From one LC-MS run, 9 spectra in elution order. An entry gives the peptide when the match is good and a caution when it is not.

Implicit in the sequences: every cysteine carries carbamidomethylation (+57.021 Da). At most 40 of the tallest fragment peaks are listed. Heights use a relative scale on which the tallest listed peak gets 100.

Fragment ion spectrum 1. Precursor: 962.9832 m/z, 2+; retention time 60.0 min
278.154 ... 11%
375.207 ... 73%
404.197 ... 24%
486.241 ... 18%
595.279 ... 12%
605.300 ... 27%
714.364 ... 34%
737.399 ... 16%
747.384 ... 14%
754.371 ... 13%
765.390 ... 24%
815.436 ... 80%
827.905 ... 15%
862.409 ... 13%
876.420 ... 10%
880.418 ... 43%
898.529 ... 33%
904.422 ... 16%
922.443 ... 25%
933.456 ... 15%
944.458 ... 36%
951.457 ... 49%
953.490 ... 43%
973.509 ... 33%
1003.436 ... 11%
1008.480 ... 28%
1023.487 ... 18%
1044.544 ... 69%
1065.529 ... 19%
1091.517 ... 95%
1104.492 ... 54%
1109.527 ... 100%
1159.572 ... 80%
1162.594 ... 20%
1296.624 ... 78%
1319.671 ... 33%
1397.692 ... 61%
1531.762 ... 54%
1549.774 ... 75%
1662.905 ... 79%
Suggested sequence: VGIEQTHDAGTPITEPMK picked at isotope +1 [99%]
Explained intensity: 59% | Source protein: Superoxide dismutase (BN1205_101410, A0A0F7V5R2) | Measured neutral mass: 1923.952 Da (M+1 peak)
Peaks accounted for: b11 (1109.53); b11-H2O (1091.52); y11 (1159.57); y7 (815.44); y12 (1296.62); y3 (375.21); y10 (1044.54); b9 (951.46); b8 (880.42); y9 (973.51); b13 (1319.67); b10 (1008.48); y5 (605.30); b7 (765.39); y4-H2O (486.24); a7 (737.40); b7-H2O (747.38); b8-H2O (862.41); y14-H2O^2+ (754.37); b12-NH3^2+ (595.28); y2 (278.15)

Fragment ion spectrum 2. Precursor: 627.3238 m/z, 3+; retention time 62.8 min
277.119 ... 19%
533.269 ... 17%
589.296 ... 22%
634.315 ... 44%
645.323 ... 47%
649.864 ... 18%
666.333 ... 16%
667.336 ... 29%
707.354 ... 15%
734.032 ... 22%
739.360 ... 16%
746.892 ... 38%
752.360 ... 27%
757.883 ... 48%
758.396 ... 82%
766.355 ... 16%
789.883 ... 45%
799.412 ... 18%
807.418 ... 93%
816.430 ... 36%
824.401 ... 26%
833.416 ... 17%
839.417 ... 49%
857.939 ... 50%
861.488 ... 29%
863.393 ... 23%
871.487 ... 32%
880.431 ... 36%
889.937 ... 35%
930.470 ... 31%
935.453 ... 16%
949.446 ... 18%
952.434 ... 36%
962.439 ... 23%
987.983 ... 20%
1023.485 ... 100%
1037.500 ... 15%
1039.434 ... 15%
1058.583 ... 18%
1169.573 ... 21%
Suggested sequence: VTVTDM[+15.9949]DRIEVSNLNR picked at isotope +2 [80%]
Measured neutral mass: 1878.950 Da (M+2 peak)
Peaks accounted for: y14-CH4SO^2+ (807.42); y15-CH4SO^2+ (857.94); y14^2+ (839.42); y13-CH4SO^2+ (757.88); y13^2+ (789.88); y15^2+ (889.94); y12^2+ (739.36); y12-CH4SO^2+ (707.35)

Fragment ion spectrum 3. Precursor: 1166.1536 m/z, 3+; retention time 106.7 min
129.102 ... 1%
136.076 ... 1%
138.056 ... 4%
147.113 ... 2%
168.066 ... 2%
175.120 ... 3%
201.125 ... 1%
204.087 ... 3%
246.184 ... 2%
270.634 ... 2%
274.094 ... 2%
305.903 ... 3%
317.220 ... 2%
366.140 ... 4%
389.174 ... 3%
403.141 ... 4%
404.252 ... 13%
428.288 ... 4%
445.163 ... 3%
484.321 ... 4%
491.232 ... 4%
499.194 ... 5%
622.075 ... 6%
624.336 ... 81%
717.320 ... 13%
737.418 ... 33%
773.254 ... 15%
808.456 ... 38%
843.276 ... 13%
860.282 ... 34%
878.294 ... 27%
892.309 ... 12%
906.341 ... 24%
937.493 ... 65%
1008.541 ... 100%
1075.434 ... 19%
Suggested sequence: ESGDGCNASPCTGTTVADEEM[+15.9949]DNAAEAIGYSAVK picked at isotope +3 [80%]; ESGDGCNASPCTGTTVADEEM[+15.9949]DN[+0.9840]AAEAIGYSAVK picked at isotope +2 [5%]
Measured neutral mass: 3495.439 Da (M+3 peak)
Peaks accounted for (first sequence): y10 (1008.54); y6 (624.34); y9 (937.49); y8 (808.46); b9-H2O (860.28); y7 (737.42); b9 (878.29); b8-H2O (773.25); y4 (404.25); int GCNA (403.14); y3 (317.22); y1 (147.11); y2 (246.18); y1-H2O (129.10); int TV (201.13); Imm-Y (136.08)

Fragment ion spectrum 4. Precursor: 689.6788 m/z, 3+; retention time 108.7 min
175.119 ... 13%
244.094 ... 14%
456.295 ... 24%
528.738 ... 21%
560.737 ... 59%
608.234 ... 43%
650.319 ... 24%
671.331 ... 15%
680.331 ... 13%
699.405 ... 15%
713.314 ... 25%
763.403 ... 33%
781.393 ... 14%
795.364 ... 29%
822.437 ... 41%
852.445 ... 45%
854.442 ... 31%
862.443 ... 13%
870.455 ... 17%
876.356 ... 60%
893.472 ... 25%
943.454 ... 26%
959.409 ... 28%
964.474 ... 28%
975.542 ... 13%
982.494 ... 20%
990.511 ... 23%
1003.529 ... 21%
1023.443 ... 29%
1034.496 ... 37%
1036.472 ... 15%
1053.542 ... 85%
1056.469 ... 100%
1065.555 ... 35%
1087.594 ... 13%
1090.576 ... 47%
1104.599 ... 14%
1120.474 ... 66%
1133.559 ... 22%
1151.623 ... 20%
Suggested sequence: HDEPEPKEEVLLTCLEK picked at isotope +1 [75%]
Measured neutral mass: 2066.015 Da (M+1 peak)
Peaks accounted for: b5 (608.23); y6 (763.40); y5 (650.32); y9 (1104.60)

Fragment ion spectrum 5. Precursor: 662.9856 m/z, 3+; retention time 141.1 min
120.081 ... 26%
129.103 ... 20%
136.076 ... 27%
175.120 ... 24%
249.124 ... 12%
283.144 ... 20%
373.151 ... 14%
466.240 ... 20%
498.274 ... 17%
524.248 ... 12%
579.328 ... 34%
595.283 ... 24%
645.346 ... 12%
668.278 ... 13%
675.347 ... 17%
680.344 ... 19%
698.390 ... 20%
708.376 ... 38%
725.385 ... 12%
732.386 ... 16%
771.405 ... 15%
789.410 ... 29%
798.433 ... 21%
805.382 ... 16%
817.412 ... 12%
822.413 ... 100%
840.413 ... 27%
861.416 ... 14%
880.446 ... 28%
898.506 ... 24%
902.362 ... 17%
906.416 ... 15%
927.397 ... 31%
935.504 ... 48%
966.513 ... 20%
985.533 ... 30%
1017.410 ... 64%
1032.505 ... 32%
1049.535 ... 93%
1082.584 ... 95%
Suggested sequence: GAAAAIVVYDQSNMASFDR picked at isotope +1 [60%]
Measured neutral mass: 1985.935 Da (M+1 peak)
Peaks accounted for: y8 (927.40); Imm-Y (136.08); Imm-F (120.08); y5 (595.28); y1 (175.12); y4 (524.25)

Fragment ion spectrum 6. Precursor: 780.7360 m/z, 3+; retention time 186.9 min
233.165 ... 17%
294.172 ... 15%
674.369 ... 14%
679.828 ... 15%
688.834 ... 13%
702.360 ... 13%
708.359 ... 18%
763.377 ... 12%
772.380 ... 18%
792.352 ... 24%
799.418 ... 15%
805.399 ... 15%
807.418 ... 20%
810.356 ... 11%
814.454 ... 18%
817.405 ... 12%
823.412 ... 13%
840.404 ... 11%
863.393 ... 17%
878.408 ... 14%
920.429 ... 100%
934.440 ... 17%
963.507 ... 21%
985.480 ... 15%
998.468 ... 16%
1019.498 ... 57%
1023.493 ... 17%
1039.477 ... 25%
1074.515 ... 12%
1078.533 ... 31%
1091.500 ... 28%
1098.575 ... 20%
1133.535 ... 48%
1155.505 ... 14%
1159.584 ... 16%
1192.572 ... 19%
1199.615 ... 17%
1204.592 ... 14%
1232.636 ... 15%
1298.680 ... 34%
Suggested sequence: RLFQEMDVNKDGVVDLADFK picked at isotope +1 [99%]
Explained intensity: 44% | Source protein: Protein kinase (BN1205_074530, B6KBI1) | Measured neutral mass: 2339.186 Da (M+1 peak)
Peaks accounted for: b7 (920.43); b8 (1019.50); b9 (1133.54); y10 (1078.53); y9 (963.51); y7 (807.42); y6 (708.36); b18^2+ (1023.49); b6 (805.40); b11-H2O^2+ (679.83); b5 (674.37); b11^2+ (688.83)

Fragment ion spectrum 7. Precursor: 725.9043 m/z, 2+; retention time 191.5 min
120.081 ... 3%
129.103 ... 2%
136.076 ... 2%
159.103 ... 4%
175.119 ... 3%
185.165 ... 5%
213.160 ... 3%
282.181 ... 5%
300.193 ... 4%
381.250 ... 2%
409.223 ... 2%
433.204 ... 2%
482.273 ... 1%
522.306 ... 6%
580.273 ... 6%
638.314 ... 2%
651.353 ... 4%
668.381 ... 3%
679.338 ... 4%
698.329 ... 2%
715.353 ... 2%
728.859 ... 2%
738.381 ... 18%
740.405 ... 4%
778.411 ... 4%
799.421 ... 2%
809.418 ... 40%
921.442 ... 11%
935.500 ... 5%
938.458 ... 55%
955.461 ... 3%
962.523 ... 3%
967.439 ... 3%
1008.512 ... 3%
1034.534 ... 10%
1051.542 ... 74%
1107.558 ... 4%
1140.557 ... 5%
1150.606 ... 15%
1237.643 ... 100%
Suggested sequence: IVSVLEASELSFR picked at isotope +1 [99%]
Explained intensity: 82% | Source protein: Putative transmembrane protein (BN1205_091910, A0A0F7UXW1) | Measured neutral mass: 1449.794 Da (M+1 peak)
Peaks accounted for: y11 (1237.64); y9 (1051.54); y8 (938.46); y7 (809.42); y6 (738.38); y10 (1150.61); y8-NH3 (921.44); y4 (522.31); b3-H2O (282.18); a2 (185.17); b3 (300.19); y5 (651.35); b2 (213.16); y1 (175.12); Imm-F (120.08); b4-H2O (381.25); y3 (409.22)

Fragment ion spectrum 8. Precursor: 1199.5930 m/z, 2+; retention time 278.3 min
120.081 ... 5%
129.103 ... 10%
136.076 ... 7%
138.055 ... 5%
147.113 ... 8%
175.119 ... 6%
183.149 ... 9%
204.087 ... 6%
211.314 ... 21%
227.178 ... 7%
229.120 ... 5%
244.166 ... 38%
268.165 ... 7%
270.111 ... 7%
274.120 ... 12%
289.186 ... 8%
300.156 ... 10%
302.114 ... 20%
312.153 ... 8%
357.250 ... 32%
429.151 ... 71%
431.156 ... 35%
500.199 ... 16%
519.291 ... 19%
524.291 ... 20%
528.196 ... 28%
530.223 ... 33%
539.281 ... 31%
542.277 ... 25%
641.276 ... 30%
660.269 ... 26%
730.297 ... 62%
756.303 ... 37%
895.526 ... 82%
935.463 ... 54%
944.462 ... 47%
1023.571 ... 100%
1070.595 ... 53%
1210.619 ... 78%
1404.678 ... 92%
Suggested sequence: DWEVEALESQWGAGPDGLVLPK picked at isotope +2 [70%]; DWEVEALESQ[+0.9840]WGAGPDGLVLPK picked at isotope +1 [20%]
Source protein: Uncharacterized protein (BN1205_024640, V4ZPQ9) | Measured neutral mass: 2397.171 Da (M+2 peak)
Peaks accounted for (first sequence): y11 (1023.57); y9 (895.53); b6 (730.30); y2 (244.17); b3 (431.16); b4 (530.22); y3 (357.25); b2 (302.11); a2 (274.12); int VEA (300.16); y1-H2O (129.10); y1 (147.11); int GPD (270.11)

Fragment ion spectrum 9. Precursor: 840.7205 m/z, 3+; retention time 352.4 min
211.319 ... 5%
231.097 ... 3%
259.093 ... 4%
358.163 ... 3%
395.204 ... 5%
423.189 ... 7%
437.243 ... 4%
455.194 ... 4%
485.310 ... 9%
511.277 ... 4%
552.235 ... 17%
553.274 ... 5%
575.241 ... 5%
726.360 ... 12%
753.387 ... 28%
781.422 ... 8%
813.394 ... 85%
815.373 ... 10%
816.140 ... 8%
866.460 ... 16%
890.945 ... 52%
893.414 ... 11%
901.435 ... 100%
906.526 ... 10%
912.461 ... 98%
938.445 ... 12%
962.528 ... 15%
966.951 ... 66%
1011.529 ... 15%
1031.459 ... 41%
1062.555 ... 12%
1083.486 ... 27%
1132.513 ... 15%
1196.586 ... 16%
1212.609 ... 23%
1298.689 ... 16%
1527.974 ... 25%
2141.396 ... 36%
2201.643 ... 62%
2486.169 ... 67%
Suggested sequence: EEVTEMPPEIMSNVVSSMLYGR plus a sodium ion in place of a proton (+21.982 Da), site not determined [90%]
Measured neutral mass: 2519.140 Da
Peaks accounted for: y16^2+ (901.44); y8 (912.46); y7 (813.39); y17^2+ (966.95); y11 (1212.61); y9 (1011.53); y6 (726.36); y3 (395.20); b2 (259.09); int EMPP (455.19); b3 (358.16); a2 (231.10)

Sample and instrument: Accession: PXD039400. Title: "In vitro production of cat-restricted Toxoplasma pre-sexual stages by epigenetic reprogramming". The study's record names Homo sapiens and Toxoplasma gondii RH. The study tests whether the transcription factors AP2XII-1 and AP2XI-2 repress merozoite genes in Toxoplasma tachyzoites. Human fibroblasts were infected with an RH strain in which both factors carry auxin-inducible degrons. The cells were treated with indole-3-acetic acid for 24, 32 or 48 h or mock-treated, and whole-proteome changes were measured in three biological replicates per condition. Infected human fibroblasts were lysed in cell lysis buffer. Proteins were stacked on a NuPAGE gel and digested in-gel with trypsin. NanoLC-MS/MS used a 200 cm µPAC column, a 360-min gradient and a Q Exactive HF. Recorded for this sample: strain: RH AP2XII-1 mAID / AP2XI-2 mAID; material: infected human foreskin fibroblast cells; genotype: AP2XII-1 and AP2XI-2 conditional double knockdown (auxin-inducible degron); treatment: indole-3-acetic acid (AP2 depletion); time: 48 h; medium: DMEM with 10% fetal bovine serum. The protease here was trypsin. These spectra were measured on Q Exactive HF.